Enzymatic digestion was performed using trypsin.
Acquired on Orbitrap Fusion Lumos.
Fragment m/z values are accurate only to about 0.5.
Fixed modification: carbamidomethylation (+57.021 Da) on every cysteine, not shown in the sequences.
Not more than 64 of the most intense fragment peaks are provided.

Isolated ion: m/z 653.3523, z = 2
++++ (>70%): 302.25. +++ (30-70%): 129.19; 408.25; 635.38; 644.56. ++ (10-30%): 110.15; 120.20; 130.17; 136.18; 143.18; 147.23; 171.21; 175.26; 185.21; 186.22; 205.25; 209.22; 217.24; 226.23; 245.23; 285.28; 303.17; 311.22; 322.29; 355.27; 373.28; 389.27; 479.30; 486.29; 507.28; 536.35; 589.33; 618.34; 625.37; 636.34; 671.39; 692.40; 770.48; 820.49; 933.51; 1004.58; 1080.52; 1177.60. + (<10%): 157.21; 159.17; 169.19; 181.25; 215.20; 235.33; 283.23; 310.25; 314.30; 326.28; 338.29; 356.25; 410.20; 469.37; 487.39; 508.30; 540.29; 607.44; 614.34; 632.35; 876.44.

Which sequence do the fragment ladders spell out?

The neutral mass calculated from the precursor m/z 653.3523 and charge 2+ is 1304.690 Da.

y series, read from the C-terminus, beginning at water plus a proton (19.018):
y1 205.25: +186.23 = W
y2 302.25: +97.00 = P
y3 389.27: +87.02 = S
y4 486.29: +97.02 = P
y5 614.34: +128.05 = K/Q
y6 671.39: +57.05 = G
y7 770.48: +99.09 = V
y8 933.51: +163.03 = Y
y9 1080.52: +147.01 = F
y10 1177.60: +97.08 = P
Step from the final y ion to the whole peptide (MH+): 128.10 = K/Q

b ladder, starting at 1.007 for a proton, read from the N-terminus:
b2 226.23: +225.22 = a gap that could be K/Q + P
b3 373.28: +147.05 = F
b4 536.35: +163.07 = Y
b5 635.38: +99.03 = V
b6 692.40: +57.02 = G
b7 820.49: +128.09 = K/Q
b9 1004.58: +184.09 = a gap that could be A + L/I, or P + S
Remaining mass between the last b ion and MH+ - H2O: 283.11 = a gap that could be P + W

Match = KPFYVGKPSPW, mass (calc.) = 1304.692 Da. The steps do not tell K from Q, so the letters chosen there are not shown by the ladders.

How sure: near certain
Ions assigned:
* 302.25 = y(2)
* 635.38 = b(5)
* 644.56 = precursor-H2O(2+)
* 226.23 = b(2)
* 486.29 = y(4)
* 933.51 = y(8)
* 671.39 = y(6)
* 355.27 = b(3)-H2O
* 120.20 = immonium F
* 589.33 = y(10)(2+)
* 770.48 = y(7)
* 692.40 = b(6)
* 1080.52 = y(9)
* 536.35 = b(4)
* 820.49 = b(7)
* 373.28 = b(3)
* 136.18 = immonium Y
* 389.27 = y(3)
* 1177.60 = y(10)
* 209.22 = b(2)-NH3
* 636.34 = b(5) isotope
* 1004.58 = b(9)
* 618.34 = b(5)-NH3
* 205.25 = y(1)
* 159.17 = immonium W
* 607.44 = a(5)
* 469.37 = y(4)-NH3
* 614.34 = y(5)
* 487.39 = y(4) isotope